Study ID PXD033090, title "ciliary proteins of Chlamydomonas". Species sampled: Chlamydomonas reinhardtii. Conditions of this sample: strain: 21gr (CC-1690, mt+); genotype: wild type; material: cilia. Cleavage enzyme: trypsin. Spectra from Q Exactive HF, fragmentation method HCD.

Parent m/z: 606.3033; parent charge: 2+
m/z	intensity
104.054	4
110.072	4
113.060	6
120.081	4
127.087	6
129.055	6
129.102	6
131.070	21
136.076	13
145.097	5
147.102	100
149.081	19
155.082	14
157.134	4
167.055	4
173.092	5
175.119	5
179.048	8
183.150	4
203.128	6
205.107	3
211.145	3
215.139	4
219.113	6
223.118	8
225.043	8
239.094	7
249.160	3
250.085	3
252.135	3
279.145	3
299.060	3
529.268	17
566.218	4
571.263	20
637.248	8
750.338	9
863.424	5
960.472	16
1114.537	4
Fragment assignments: 127.087 a2; 155.082 b2; 175.119 y1; 252.135 b3; 529.268 y9++; 566.218 y4; 637.248 y5; 750.338 y6; 863.424 y7; 960.472 y8
Leading candidate: PGPPLLAAC[Carbamidomethyl]C[Carbamidomethyl]R
Assignment confidence: 0.99
PTMs: carbamidomethylation on C9 and carbamidomethylation on C10 | Molecular formula: C51H86N16O14S2 | Calculated monoisotopic mass: 1210.5951 Da | Error: -2.5 ppm | Protein: Uncharacterized protein (CHLRE_11g475600v5, A0A2K3D8B9) | Location: 145-155 | Organism: Chlamydomonas reinhardtii | Precursor neutral mass: 1210.592 Da